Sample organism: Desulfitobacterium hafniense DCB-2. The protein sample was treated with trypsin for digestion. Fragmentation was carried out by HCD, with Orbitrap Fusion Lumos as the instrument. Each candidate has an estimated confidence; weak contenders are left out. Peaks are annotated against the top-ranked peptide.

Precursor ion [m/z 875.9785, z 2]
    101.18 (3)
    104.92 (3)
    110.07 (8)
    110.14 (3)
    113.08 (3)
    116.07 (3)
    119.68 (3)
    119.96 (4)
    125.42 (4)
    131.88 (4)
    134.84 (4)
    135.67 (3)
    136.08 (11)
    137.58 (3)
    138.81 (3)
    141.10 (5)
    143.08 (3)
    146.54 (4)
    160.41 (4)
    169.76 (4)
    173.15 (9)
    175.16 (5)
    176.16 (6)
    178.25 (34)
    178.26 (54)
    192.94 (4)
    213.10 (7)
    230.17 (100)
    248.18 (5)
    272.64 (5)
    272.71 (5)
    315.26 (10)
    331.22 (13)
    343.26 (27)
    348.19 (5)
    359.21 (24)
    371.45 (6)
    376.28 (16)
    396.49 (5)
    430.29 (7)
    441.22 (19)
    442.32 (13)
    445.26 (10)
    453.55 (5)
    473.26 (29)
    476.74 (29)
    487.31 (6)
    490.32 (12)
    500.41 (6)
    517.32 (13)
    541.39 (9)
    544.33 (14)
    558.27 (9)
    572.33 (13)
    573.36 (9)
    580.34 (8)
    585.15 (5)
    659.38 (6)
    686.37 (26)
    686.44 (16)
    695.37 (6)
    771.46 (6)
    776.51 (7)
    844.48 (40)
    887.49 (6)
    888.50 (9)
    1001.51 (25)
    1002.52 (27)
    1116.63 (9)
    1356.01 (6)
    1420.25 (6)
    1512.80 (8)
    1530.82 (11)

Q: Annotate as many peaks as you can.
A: 376.28 (y1), 490.32 (y2), 359.21 (b1), 473.26 (b2), 572.33 (b3), 686.37 (b4), 1001.51 (b7), 573.36 (y3-CH4SO), 686.44 (y4-CH4SO), 888.50 (y6-CH4SO), 331.22 (a1), 445.26 (a2), 544.33 (a3), 230.17 (intact tag), 1002.52 (b7 isotope)

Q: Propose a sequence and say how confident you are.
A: [+229.1629]-ENVNISDLM[+15.9949]NK[+229.1629] (0.99)